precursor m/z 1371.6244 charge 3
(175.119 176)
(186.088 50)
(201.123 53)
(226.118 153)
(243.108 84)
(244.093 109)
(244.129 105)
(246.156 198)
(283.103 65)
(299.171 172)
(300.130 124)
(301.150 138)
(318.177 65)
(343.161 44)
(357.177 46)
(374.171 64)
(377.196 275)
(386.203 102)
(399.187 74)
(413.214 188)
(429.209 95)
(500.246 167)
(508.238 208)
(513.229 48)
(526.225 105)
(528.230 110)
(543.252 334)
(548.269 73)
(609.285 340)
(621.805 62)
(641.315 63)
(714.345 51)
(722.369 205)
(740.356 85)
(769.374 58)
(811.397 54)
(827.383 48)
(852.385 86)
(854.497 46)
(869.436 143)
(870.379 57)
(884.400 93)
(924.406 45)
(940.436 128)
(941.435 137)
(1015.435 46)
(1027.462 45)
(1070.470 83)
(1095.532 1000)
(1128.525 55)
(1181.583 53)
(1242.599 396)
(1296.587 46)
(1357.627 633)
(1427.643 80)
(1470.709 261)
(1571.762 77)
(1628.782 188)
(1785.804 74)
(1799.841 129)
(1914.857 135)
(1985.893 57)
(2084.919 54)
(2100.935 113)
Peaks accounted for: 175.119 [y1]; 186.088 [int. GQ]; 226.118 [b2-H2O]; 243.108 [int. QN]; 244.093 [int. QD]; 244.129 [b2]; 246.156 [y2]; 299.171 [int. LGQ]; 300.130 [int. GQN]; 301.150 [b3]; 343.161 [int. NEV]; 357.177 [int. LQD]; 374.171 [int. FPE]; 377.196 [y3]; 386.203 [int. NGTI]; 399.187 [int. PTEA]; 413.214 [int. LGQN]; 429.209 [b4]; 508.238 [y4]; 526.225 [b5-NH3]; 528.230 [int. PTEAE]; 543.252 [b5]; 548.269 [y9++]; 609.285 [y5]; 621.805 [y10++]; 641.315 [int. PTEAEL]; 722.369 [y6]; 852.385 [b8-H2O]; 869.436 [y7]; 924.406 [b9-NH3]; 941.435 [b9]; 1070.470 [b10]; 1095.532 [y9]; 1242.599 [y10]; 1357.627 [y11]; 1470.709 [y12]; 1571.762 [y13]; 1628.782 [y14]; 1785.804 [y32++]; 1799.841 [y16]; 1914.857 [y17]; 1985.893 [y18]; 2100.935 [y19]
Call: [+43.0058]-SLGQNPTEAELQDMINEVDADGNGTIDFPEFLTMMAR (prob. 99%)
PTMs: carbamylation on the N-terminus
Molecular formula: C173H270N46O64S3
Monoisotopic mass: 4111.8449 Da
Error: +1.6 ppm
Share of listed intensity explained: 84%
Precursor neutral mass: 4111.851 Da

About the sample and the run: organism=Homo sapiens. Conditions of this sample: material: cells; strain: 143B.TK- and its rho0 derivative (mixed); method: SILAC labelling, Q Exactive; silac mix: rho0 cells versus parental 143B.TK- cells. Cleaved with trypsin. Frag. method: HCD.